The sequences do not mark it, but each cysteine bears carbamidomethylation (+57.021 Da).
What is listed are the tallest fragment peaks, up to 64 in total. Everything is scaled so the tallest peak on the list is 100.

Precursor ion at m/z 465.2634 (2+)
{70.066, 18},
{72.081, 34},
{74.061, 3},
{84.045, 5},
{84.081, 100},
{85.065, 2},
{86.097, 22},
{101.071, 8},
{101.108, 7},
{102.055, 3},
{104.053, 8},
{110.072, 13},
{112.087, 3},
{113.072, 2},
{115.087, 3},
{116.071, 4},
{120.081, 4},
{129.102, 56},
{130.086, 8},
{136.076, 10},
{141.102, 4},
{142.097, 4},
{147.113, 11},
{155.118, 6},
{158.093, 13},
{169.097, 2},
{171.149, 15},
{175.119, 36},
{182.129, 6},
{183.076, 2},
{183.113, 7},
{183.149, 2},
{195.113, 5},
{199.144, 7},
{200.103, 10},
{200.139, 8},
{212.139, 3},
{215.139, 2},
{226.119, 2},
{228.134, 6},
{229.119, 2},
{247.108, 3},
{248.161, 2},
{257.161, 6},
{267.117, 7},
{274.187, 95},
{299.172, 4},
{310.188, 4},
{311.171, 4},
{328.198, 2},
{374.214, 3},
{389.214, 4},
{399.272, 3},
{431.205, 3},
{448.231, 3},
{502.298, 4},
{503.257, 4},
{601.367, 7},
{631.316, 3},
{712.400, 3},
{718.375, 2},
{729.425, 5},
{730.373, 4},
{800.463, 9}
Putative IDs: {"KAQVEAQR": "almost certain, 99%"}
Mods: none
Calculated monoisotopic mass: 928.5090 Da
Precursor mass error: +3.5 ppm
Bonds covered: 5 of 7
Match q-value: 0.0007
Residues the ladder does not order: K1-A2, A6-Q7
Fragment matches:
| m/z | ion |
|---|---|
| 175.119 | y1 |
| 374.214 | y3 |
| 503.257 | y4 |
| 200.139 | b2 |
| 328.198 | b3 |
| 158.093 | y1-NH3 |
| 182.129 | b2-H2O |
| 183.113 | b2-NH3 |
| 310.188 | b3-H2O |
| 311.171 | b3-NH3 |
| 101.108 | a1 |
| 299.172 | int(AQV) |
| 72.081 | V immonium |
| 84.045 | E-H2O immonium |
| 84.081 | K-NH3 immonium |
| 101.071 | Q immonium |
| 102.055 | E immonium |
| 112.087 | R-NH3 immonium |

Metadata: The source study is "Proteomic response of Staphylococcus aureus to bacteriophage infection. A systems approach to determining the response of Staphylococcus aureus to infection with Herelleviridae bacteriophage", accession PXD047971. The sample originates from Staphylococcus aureus. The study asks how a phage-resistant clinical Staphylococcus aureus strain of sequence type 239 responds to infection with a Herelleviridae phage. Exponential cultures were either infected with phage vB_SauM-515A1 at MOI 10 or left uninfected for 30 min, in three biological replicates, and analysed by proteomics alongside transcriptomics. The sample: strain: SA191REV (sequence type 239); material: cells; medium: LB. Enzymatic digestion was performed using trypsin. The instrument was Q Exactive HF.